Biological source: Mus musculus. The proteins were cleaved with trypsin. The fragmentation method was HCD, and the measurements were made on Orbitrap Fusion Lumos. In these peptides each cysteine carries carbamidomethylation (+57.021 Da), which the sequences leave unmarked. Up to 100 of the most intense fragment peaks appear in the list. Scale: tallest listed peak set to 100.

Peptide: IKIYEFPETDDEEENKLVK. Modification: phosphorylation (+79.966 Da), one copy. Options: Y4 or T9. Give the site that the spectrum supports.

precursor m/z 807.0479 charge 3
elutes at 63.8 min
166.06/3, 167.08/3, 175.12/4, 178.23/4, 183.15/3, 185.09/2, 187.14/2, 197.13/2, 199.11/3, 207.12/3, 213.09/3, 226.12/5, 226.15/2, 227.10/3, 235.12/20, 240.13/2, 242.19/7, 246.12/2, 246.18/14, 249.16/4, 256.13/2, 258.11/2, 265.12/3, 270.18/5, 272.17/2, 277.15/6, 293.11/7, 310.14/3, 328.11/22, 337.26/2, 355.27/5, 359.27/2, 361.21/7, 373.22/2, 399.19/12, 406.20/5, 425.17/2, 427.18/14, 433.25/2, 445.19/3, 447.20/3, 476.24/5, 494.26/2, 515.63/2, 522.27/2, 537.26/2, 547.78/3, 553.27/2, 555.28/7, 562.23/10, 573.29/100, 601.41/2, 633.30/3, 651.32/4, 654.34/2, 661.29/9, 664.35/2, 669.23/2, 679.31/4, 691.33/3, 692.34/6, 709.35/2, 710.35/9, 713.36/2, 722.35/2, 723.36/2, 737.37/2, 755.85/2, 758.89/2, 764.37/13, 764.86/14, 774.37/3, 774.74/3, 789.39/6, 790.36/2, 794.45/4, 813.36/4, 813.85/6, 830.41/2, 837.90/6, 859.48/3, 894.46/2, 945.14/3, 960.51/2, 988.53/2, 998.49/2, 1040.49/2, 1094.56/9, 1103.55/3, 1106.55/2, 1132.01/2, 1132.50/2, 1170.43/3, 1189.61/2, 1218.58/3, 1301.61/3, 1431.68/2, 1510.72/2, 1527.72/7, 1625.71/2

T9 accounts for b_6 at 794.45, y_13²⁺ at 813.36 and y_13 at 1625.71, which Y4 cannot do. The location is T9: IKIYEFPET(ph)DDEEENKLVK.

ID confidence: 99%
Peak assignments: 242.19 b_2 | 246.18 y_2 | 337.26 b_3-H2O | 355.27 b_3 | 359.27 y_3 | 601.41 y_5 | 651.32 y_11-H3PO4²⁺ | 764.37 y_13-H3PO4²⁺ | 764.86 y_13-H3PO4²⁺+i | 794.45 b_6 | 813.36 y_13²⁺ | 837.90 y_14-H3PO4²⁺ | 859.48 y_7 | 988.53 y_8 | 1040.49 y_17-H3PO4²⁺ | 1103.55 y_9 | 1218.58 y_10 | 1301.61 y_11-H3PO4 | 1527.72 y_13-H3PO4 | 1625.71 y_13